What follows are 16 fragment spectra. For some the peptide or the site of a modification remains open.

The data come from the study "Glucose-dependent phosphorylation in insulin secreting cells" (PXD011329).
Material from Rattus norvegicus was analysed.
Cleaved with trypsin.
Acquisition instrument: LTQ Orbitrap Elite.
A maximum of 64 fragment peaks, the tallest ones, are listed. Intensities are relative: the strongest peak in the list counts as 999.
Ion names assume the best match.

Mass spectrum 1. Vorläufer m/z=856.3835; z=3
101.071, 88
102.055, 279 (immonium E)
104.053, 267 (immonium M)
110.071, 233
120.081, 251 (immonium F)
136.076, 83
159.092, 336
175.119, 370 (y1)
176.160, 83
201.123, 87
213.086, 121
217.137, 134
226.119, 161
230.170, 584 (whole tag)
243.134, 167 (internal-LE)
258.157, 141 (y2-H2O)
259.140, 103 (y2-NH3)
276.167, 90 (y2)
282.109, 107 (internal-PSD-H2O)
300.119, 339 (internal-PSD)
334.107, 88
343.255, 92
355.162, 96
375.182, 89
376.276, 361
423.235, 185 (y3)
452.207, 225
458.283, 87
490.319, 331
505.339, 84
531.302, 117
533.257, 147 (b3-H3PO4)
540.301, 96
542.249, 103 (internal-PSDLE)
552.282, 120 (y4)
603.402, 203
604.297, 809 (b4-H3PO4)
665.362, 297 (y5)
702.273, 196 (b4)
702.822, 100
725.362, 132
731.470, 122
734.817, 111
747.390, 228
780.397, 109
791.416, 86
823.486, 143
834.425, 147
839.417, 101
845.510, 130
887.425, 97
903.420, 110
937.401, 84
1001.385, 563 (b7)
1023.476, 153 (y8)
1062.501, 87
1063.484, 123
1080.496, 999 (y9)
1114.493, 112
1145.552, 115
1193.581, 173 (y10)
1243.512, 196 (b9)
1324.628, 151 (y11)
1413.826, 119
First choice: [+229.1629]-SM[+15.9949]S[+79.9663]APSDLEMIGNEDLEFTR (prob. 70%); else [+229.1629]-S[+79.9663]M[+15.9949]SAPSDLEMIGNEDLEFTR (prob. 25%)
The doubt is over which residue is modified.
From protein: HECT domain E3 ubiquitin protein ligase 4 (Hectd4, A0A8I5ZZM0)

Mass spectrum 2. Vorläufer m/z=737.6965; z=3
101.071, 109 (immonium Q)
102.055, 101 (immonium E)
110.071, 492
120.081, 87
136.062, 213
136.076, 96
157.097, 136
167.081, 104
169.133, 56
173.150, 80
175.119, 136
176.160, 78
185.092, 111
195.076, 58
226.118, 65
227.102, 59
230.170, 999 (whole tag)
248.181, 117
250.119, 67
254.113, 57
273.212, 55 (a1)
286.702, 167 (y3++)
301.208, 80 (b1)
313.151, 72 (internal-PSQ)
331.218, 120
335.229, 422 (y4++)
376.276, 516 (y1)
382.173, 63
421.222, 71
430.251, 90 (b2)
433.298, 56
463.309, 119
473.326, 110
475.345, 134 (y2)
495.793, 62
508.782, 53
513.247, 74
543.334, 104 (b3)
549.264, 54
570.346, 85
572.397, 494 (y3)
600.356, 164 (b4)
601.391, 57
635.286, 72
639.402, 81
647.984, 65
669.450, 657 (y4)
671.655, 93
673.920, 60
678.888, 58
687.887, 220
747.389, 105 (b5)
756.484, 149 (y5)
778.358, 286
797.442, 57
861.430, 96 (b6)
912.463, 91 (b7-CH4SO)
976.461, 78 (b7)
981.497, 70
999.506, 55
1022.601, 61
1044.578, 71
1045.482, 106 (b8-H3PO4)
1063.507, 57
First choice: [+229.1629]-AELGM[+15.9949]NDS[+79.9663]PSQSPPVK[+229.1629] (prob. 75%); else [+229.1629]-AELGM[+15.9949]NDSPS[+79.9663]QSPPVK[+229.1629] (prob. 20%)
The doubt is over which residue is modified.
From protein: Propionate--CoA ligase (Acss2, A0A8I6GJ11)

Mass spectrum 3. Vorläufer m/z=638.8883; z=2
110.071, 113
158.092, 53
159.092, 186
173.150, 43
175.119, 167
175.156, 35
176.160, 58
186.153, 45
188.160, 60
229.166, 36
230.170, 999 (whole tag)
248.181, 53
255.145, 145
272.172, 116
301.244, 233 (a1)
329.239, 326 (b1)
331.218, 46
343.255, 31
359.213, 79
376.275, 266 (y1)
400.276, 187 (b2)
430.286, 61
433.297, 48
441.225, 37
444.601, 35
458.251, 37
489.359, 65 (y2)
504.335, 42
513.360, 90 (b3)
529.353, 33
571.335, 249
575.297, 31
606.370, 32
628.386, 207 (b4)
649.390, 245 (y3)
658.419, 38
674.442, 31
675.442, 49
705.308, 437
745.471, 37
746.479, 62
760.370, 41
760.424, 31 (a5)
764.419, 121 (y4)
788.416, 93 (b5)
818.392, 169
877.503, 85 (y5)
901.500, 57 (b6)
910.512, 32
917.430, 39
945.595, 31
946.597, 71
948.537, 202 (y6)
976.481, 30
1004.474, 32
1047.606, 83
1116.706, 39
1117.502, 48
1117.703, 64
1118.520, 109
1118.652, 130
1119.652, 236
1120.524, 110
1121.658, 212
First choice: [+229.1629]-VALDC[+57.0215]IK[+229.1629] (prob. 99%)
Error: -0.5 ppm
Cleavages seen: 6 of 6
From protein: Golgi brefeldin A resistant guanine nucleotide exchange factor 1 (Gbf1, F1M8X9)

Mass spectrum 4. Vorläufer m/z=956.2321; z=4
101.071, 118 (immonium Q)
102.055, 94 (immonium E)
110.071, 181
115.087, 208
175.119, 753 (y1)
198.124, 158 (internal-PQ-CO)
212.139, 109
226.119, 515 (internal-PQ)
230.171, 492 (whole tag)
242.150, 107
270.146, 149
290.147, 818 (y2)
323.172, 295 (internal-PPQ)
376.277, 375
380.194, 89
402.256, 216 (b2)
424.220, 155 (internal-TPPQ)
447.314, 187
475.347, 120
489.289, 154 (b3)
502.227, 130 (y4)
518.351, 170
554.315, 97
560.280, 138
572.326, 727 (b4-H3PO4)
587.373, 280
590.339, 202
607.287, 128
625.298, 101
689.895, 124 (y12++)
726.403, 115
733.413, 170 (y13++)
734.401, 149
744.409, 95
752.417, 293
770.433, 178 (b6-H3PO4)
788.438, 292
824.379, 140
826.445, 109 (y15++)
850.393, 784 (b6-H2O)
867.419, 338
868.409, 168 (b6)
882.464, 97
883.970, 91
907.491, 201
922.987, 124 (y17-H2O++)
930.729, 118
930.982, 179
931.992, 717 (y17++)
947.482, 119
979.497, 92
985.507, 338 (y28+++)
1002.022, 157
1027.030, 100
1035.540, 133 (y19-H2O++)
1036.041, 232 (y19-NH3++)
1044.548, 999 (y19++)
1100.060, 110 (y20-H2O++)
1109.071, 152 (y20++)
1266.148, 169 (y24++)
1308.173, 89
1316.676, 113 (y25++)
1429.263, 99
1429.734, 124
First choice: [+229.1629]-TAST[+79.9663]PTPPQTGGSLEPQPNGESPQVAVIIRPDDR (prob. 45%); else [+229.1629]-TASTPT[+79.9663]PPQTGGSLEPQPNGESPQVAVIIRPDDR (prob. 40%)
The doubt is over which residue is modified.

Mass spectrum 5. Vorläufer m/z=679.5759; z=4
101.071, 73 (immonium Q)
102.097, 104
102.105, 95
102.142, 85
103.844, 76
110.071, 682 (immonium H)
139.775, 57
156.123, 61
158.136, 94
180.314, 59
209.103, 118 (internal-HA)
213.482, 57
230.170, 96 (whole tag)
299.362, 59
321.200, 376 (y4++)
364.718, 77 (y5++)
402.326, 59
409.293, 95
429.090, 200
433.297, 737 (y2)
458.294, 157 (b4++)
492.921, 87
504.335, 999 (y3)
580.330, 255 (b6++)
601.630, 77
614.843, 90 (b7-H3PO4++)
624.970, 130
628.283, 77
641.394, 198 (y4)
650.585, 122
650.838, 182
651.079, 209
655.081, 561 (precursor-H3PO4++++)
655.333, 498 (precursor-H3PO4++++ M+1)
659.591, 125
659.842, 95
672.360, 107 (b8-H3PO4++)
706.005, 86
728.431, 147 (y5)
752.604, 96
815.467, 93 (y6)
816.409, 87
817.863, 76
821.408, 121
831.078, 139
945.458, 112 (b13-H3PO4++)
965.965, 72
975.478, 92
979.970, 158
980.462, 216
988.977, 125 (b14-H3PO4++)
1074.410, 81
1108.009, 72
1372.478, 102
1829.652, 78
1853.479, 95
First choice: [+229.1629]-GRK[+229.1629]DEDS[+79.9663]DDESQSSHAGK[+229.1629] (prob. 98%)
Error: -0.3 ppm
Cleavages seen: 7 of 17

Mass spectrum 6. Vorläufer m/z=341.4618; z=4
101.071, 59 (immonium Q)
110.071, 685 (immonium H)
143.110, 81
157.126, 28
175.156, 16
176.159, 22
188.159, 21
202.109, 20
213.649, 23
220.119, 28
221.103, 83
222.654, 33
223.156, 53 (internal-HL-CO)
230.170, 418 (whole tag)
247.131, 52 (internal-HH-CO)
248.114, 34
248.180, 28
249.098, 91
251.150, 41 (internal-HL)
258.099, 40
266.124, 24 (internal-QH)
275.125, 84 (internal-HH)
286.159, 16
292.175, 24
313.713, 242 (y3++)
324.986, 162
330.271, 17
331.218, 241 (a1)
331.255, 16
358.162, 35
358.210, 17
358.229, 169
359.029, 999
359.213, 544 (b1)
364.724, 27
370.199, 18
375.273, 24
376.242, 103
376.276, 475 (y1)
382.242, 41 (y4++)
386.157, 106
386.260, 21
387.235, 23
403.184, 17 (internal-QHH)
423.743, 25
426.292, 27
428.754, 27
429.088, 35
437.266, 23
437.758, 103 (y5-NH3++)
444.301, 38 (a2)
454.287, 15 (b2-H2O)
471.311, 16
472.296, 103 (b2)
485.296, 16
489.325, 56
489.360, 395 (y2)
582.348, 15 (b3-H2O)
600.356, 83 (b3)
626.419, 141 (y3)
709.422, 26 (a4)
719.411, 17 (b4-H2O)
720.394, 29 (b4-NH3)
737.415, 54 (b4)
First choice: [+229.1629]-EIQHHLK[+229.1629] (prob. 95%)
Error: -0.3 ppm
Cleavages seen: 6 of 6

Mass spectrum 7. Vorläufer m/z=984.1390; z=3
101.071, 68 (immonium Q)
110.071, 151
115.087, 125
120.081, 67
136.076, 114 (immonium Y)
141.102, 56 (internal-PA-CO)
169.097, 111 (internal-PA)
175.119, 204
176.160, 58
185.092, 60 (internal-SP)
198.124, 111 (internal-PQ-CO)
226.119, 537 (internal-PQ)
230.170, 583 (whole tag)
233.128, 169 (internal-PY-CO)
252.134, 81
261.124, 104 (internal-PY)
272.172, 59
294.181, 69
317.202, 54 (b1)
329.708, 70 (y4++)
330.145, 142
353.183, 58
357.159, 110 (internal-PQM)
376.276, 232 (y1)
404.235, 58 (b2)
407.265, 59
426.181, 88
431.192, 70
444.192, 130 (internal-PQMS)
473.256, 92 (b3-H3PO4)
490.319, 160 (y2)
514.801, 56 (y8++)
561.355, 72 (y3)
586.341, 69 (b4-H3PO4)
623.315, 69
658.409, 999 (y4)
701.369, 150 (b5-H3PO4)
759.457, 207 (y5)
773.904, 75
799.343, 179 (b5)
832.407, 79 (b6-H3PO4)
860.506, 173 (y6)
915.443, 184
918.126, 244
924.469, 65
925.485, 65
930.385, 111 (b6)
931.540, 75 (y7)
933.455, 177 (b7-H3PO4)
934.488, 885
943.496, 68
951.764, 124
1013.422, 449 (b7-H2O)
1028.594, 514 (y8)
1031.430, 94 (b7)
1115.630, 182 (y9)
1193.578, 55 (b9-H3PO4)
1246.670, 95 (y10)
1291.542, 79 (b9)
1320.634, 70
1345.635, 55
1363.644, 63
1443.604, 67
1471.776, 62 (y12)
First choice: [+229.1629]-SSS[+79.9663]LDMTPYSTPQMSPATTPANK[+229.1629] (prob. 95%); else [+229.1629]-SS[+79.9663]SLDMTPYSTPQMSPATTPANK[+229.1629] (prob. 5%)
The doubt is over which residue is modified.
Error: +1.5 ppm
Cleavages seen: 17 of 22
From protein: GTPase activating protein and VPS9 domains 1 (Gapvd1, A0A8I5Y674)

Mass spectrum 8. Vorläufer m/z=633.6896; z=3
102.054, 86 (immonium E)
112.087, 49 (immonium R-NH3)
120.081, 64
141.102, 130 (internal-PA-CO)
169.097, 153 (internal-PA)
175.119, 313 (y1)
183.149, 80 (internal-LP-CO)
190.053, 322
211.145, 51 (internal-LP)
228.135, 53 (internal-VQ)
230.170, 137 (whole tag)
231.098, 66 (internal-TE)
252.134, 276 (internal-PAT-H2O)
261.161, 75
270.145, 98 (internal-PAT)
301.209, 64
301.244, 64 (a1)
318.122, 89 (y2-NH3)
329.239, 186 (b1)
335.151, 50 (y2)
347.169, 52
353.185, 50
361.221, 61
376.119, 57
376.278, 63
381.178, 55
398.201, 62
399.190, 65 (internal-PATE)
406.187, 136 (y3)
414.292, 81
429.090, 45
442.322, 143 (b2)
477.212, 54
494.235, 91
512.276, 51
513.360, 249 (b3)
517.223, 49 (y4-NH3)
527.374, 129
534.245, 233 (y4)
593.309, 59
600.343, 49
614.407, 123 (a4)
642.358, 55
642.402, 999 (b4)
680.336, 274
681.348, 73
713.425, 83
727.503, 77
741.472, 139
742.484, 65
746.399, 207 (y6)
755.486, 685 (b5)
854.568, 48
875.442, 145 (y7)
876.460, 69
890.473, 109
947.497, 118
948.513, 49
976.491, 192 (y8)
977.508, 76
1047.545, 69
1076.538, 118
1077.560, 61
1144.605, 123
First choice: [+229.1629]-VLAELPATELVQAC[+57.0215]R (prob. 99%)
Error: -1.5 ppm
Cleavages seen: 12 of 14
From protein: F-box protein 2 (Fbxo2, A0A8I6A9Y7)

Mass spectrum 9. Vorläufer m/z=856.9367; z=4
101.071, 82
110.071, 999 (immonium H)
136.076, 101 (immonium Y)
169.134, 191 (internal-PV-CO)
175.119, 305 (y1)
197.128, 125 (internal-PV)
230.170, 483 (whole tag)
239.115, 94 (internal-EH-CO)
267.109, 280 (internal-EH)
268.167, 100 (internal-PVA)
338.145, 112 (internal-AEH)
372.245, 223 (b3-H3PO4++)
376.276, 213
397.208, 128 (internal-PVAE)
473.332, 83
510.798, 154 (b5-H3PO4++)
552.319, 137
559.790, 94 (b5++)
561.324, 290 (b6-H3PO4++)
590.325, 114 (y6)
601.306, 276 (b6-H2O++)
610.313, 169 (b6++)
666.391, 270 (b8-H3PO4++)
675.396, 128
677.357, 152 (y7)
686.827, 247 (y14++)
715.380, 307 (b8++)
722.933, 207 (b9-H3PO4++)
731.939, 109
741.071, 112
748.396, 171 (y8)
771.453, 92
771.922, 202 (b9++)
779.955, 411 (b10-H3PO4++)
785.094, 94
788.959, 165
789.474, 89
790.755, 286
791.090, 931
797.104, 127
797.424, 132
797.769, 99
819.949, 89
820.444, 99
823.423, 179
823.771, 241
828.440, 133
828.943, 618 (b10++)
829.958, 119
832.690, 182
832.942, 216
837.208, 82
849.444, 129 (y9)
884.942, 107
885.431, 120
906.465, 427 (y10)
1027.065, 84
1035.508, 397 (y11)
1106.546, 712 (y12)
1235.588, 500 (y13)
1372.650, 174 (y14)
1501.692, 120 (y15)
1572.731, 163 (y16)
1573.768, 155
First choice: [+229.1629]-S[+79.9663]K[+229.1629]SYNTPLLNPVAEHEAEGTASGGTSIR (prob. 80%); else [+229.1629]-SK[+229.1629]S[+79.9663]YNTPLLNPVAEHEAEGTASGGTSIR (prob. 20%)
The doubt is over which residue is modified.
From protein: Proline-rich protein 5 (Prr5, Q5FVG6)

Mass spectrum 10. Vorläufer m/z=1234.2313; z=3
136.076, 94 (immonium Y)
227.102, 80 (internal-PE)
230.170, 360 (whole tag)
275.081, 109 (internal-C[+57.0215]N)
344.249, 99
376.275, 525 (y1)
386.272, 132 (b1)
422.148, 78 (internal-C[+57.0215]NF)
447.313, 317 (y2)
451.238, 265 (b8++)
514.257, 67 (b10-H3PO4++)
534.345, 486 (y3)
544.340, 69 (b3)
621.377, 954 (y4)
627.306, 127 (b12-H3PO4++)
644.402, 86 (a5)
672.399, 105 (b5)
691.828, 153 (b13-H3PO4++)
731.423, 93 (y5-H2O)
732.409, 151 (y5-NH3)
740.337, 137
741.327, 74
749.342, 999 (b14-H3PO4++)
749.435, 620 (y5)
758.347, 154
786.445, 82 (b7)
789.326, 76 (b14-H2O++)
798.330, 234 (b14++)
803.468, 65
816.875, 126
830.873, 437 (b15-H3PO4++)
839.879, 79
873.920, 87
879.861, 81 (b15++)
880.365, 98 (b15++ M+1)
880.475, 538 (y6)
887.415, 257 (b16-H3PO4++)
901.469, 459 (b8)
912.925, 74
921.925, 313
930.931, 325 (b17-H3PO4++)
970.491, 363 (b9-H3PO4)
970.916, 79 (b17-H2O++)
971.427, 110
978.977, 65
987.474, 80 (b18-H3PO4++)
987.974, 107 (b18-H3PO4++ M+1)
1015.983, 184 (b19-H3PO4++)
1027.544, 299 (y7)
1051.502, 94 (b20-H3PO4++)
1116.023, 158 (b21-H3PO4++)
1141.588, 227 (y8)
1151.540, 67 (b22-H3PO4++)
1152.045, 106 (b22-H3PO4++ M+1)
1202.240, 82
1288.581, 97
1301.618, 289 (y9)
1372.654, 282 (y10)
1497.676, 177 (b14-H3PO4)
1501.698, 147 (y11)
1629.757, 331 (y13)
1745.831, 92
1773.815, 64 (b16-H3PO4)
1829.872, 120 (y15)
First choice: [+229.1629]-RGTGAGGDS[+79.9663]GPEEDYLSLGAEAC[+57.0215]NFMQSSAK[+229.1629] (prob. 99%)
Error: +3.6 ppm
Cleavages seen: 20 of 30

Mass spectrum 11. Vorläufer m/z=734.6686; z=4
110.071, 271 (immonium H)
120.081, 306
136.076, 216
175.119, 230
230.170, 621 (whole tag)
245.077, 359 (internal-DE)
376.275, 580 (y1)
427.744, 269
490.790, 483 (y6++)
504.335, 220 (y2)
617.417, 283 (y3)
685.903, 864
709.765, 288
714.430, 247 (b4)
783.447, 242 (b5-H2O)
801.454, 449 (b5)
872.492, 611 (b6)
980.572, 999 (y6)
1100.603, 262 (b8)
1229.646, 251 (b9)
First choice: [+229.1629]-LIEESAIDEVVVTNTIPHEIQK[+229.1629] (prob. 90%)
Error: +4.5 ppm
Cleavages seen: 9 of 21
From protein: Phosphoribosyl pyrophosphate synthase-associated protein 2 (Prpsap2, O08618)

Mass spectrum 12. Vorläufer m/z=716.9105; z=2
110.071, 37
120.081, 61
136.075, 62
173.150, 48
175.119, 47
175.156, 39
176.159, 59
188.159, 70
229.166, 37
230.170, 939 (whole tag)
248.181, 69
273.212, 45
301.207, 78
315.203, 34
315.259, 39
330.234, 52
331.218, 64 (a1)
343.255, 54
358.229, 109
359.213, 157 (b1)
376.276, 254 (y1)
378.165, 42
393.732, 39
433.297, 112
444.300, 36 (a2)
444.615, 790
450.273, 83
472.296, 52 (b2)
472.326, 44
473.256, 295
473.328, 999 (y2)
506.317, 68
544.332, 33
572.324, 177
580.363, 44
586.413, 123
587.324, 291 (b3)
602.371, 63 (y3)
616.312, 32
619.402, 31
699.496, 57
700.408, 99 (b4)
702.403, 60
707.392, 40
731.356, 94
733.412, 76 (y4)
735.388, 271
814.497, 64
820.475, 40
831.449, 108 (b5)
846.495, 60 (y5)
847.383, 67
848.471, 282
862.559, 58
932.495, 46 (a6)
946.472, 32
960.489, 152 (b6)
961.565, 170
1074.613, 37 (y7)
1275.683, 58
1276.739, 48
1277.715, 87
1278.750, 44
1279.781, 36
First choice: [+229.1629]-ELDIMEPK[+229.1629] (prob. 99%)
Error: +1.1 ppm
Cleavages seen: 7 of 7
From protein: 26S proteasome non-ATPase regulatory subunit 2 (Psmd2, Q4FZT9)

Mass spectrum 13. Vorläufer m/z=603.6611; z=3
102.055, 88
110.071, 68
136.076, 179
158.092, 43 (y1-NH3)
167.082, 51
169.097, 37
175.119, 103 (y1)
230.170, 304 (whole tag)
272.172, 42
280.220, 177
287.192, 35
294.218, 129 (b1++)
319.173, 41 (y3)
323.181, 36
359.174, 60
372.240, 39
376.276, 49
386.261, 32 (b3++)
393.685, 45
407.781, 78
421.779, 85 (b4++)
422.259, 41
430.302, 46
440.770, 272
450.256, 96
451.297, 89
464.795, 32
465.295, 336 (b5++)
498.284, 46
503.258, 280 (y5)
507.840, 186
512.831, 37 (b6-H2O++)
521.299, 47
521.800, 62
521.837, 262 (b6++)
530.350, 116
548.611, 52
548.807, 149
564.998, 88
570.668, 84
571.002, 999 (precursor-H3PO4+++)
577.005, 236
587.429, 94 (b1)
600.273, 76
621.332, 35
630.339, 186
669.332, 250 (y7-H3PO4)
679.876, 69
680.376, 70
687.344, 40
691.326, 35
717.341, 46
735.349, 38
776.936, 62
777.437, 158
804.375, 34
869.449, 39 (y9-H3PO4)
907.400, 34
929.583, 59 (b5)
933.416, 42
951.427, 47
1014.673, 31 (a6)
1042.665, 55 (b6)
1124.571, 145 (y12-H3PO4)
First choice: [+229.1629]-K[+229.1629]PSASLPS[+79.9663]PSGSR (prob. 99%)
Error: +0.9 ppm
Cleavages seen: 8 of 12
From protein: Echinoderm microtubule-associated protein-like 1 (Eml1, Q4V8C3)

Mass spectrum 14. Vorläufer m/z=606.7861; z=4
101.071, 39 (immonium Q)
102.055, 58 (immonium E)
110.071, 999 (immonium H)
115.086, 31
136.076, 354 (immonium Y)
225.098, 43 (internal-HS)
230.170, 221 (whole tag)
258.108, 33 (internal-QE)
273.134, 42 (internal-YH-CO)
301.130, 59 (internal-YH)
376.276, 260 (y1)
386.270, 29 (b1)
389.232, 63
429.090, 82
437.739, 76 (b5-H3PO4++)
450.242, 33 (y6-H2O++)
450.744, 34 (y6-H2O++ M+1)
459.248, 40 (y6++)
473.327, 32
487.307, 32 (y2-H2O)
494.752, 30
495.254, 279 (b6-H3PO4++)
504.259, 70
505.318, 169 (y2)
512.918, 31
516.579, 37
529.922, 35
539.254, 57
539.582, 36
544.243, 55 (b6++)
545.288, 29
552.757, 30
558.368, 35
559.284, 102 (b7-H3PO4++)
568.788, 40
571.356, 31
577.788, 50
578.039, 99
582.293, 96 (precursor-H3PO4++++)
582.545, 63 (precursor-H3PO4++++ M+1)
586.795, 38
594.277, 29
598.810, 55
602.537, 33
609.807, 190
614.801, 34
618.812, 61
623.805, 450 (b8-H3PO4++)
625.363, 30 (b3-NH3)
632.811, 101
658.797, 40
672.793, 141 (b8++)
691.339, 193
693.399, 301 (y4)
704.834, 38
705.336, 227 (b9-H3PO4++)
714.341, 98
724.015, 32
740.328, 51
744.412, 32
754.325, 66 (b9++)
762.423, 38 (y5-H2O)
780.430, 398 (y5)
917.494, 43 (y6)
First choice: [+229.1629]-RQQYS[+79.9663]DQEYHSSTEK[+229.1629] (prob. 99%)
Error: -0.3 ppm
Cleavages seen: 8 of 14

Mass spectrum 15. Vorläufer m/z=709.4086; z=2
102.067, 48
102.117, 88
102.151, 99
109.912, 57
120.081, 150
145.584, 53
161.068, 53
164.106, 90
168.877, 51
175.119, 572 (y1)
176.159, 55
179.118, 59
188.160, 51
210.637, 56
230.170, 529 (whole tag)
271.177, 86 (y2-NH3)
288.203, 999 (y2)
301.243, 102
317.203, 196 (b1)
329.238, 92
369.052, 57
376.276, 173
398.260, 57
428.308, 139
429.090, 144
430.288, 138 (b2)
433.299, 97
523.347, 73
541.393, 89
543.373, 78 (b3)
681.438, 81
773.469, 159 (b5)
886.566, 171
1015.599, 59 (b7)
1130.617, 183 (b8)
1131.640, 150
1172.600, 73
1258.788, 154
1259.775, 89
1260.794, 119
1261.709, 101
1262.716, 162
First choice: [+229.1629]-SLLTEIEDLR (prob. 99%)
Error: -0.0 ppm
Cleavages seen: 7 of 9

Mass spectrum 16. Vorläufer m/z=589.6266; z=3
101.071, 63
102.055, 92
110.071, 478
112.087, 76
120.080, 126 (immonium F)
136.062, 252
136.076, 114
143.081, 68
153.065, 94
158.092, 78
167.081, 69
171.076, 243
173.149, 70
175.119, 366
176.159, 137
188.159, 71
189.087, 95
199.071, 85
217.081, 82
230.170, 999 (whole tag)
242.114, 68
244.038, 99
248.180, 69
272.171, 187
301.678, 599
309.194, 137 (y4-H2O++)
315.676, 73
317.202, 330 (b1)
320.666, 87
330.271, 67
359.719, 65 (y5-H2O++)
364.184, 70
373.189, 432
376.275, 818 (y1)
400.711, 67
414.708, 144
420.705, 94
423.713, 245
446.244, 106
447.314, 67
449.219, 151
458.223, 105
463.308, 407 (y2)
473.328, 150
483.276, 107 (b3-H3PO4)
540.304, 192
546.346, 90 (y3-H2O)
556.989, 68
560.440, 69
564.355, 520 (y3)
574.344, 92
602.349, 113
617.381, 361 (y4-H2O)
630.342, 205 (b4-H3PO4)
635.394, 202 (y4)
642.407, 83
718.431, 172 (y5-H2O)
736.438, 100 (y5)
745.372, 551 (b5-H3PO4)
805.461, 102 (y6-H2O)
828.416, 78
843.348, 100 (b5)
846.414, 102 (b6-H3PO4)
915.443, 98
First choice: [+229.1629]-SPS[+79.9663]FDTSTATSK[+229.1629] (prob. 90%); else [+229.1629]-S[+79.9663]PSFDTSTATSK[+229.1629] (prob. 5%)
The doubt is over which residue is modified.
Error: +2.2 ppm
Cleavages seen: 7 of 11